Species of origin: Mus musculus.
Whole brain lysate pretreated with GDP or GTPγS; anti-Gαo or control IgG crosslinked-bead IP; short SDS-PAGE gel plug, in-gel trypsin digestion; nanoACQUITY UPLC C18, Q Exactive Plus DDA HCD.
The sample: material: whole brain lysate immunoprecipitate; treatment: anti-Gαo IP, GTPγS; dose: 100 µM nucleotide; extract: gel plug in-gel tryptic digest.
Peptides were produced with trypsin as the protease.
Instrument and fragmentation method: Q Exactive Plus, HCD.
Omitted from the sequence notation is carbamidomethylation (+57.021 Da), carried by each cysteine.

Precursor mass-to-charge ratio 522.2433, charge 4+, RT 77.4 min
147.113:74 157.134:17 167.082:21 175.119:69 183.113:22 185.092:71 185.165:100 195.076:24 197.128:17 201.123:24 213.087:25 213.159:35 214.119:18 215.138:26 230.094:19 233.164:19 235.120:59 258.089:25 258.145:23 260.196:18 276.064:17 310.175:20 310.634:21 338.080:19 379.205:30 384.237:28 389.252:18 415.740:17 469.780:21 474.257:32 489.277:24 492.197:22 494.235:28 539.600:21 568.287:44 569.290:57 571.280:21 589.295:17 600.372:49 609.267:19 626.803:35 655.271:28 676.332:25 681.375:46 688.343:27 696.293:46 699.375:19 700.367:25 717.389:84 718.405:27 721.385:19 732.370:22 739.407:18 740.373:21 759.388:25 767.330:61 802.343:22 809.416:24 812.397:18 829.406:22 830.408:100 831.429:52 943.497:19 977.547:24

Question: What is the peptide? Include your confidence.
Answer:
1) DPCPHQVDCFLSRPTEK (99%)

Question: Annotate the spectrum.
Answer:
| m/z | ion |
|---|---|
| 717.389 | y6 |
| 147.113 | y1 |
| 185.092 | a2 |
| 569.290 | y9 2+ |
| 626.803 | y10 2+ |
| 474.257 | y4 |
| 700.367 | y6-NH3 |
| 676.332 | y11 2+ |
| 213.087 | b2 |
| 977.547 | y8 |
| 195.076 | b2-H2O |
| 489.277 | y8 2+ |
| 258.145 | y2-H2O |
| 740.373 | y12 2+ |
| 539.600 | y13 3+ |
| 699.375 | y6-H2O |
| 415.740 | y7 2+ |

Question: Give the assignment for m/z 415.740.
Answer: That peak, m/z 415.740, is y7 2+: the last 7 residues (LSRPTEK), charge 2+.

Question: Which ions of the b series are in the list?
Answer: b2.

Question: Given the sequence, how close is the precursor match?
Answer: The calculated value is m/z 522.2425, and the resulting error is +1.6 ppm.